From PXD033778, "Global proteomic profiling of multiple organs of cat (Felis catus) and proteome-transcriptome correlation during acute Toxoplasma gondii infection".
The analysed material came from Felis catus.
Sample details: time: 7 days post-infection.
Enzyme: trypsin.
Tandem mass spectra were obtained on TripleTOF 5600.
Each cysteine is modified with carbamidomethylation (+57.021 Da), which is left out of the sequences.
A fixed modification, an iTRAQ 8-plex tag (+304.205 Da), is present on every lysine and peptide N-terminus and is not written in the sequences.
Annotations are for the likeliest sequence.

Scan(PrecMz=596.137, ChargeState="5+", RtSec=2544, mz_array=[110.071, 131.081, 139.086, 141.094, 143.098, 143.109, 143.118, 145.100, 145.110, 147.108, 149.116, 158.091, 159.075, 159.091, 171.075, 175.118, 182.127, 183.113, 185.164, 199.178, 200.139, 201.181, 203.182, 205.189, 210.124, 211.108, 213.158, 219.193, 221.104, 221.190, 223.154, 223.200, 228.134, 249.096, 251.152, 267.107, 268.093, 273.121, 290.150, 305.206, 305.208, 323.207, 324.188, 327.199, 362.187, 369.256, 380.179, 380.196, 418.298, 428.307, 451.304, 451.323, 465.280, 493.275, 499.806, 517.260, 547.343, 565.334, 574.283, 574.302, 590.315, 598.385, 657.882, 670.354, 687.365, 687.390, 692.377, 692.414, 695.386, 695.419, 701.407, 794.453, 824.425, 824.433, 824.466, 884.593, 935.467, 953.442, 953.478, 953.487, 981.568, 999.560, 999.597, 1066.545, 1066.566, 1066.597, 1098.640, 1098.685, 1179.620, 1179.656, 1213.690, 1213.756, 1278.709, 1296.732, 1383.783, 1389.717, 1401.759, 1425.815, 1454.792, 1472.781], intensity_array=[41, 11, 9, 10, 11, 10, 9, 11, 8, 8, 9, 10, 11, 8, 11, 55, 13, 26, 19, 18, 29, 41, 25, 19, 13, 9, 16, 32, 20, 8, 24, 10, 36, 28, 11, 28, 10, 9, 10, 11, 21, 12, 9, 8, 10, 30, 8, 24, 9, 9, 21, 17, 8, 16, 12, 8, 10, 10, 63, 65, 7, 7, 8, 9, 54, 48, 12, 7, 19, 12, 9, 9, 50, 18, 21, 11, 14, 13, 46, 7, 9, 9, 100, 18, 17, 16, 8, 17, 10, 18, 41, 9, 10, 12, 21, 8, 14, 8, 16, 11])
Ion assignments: immonium H at 110.07, y1-NH3 at 158.09, y1 at 175.12, y2-NH3 at 273.12, y2 at 290.15, b1^2 at 369.26, internal IEH at 380.20, internal LIEH at 493.28, y5 at 574.30, y6-NH3 at 670.35, y6 at 687.39, b7-NH3^2 at 692.38, y12-NH3^2 at 695.39, y7 at 824.43, b2 at 884.59, y8-H2O at 935.47, y8 at 953.48, b3 at 999.60, y9 at 1066.57, b4 at 1098.69, y10 at 1179.66, y11 at 1278.71, b6-NH3 at 1296.73, b7-NH3 at 1383.78, b20^2 at 1401.76, b8-NH3 at 1454.79
Putative peptide: KFDVNTSAVQVLIEHIGNLDR
Probability correct: 0.99
Elemental formula: C118[13C]14H218N36[15N]2O39
Protein match: Clathrin heavy chain (CLTC, A0ABI7Z5T9)
Residues: 1074-1094
Protein's organism: Felis catus
Residues the ladder does not order: N5-Q10, G17-L19